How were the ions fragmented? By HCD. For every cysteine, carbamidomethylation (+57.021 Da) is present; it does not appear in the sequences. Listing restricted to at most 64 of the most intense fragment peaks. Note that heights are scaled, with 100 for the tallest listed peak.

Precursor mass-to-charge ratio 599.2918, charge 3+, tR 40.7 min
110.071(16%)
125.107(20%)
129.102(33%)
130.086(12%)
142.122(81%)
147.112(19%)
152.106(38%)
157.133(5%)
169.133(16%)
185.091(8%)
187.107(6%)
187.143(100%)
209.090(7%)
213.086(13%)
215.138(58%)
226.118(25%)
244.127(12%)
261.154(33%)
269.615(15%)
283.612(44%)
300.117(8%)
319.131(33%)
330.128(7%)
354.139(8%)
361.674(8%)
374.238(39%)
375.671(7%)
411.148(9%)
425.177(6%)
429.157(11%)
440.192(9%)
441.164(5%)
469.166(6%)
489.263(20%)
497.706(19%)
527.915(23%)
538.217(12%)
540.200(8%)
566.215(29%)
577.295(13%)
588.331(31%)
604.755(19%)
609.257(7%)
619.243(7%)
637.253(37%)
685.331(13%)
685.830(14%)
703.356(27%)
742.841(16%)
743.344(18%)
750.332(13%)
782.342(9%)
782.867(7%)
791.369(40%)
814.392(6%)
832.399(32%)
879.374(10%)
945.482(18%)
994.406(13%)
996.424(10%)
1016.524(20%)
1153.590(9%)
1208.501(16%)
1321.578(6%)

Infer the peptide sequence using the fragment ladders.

Taking the precursor at m/z 599.2918 with its charge of 3+, we get a neutral mass of 1794.854 Da.

y series, read from the C-terminus, beginning at water plus a proton (19.018):
y1 147.112: +128.094 = K
y2 261.154: +114.042 = N
y3 374.238: +113.084 = L/I
y4 489.263: +115.025 = D
y5 588.331: +99.068 = V
y6 703.356: +115.025 = D
y7 832.399: +129.043 = E
y8 945.482: +113.083 = L/I
y9 1016.524: +71.042 = A
y10 1153.590: +137.066 = H
The last y ion falls 642.27 short of MH+, which corresponds to an unassigned stretch

Result: [642.27 Da]HALEDVDLNK, incomplete where a mass is shown. Any L could be I.

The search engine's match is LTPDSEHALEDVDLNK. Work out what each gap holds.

The gap of 642.27 is LTPDSE, calculated 642.286.
The whole peptide comes to 1794.864 Da, against 1794.854 measured.

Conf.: very high
Ion assignments: a2 (187.143) | b2 (215.138) | y14++ (791.369) | y3 (374.238) | int PDSEHA (637.253) | y2 (261.154) | y1-H2O (129.102) | y7 (832.399) | y5 (588.331) | int PDSEH (566.215) | y6 (703.356) | y14+++ (527.915) | y9 (1016.524) | y4 (489.263) | y1 (147.112) | y8 (945.482) | y13++ isotope (743.344) | imm. H (110.071) | y13++ (742.841) | y12++ isotope (685.830) | int PD (213.086) | y10++ (577.295) | y12++ (685.331) | y1-NH3 (130.086) | y2-NH3 (244.127) | int PDSE (429.157) | y10 (1153.590) | int PD-CO (185.091) | int SEH (354.139) | int PDS (300.117) | int DVD (330.128) | y7-H2O (814.392) | int SEHA (425.177) | int DSEH (469.166)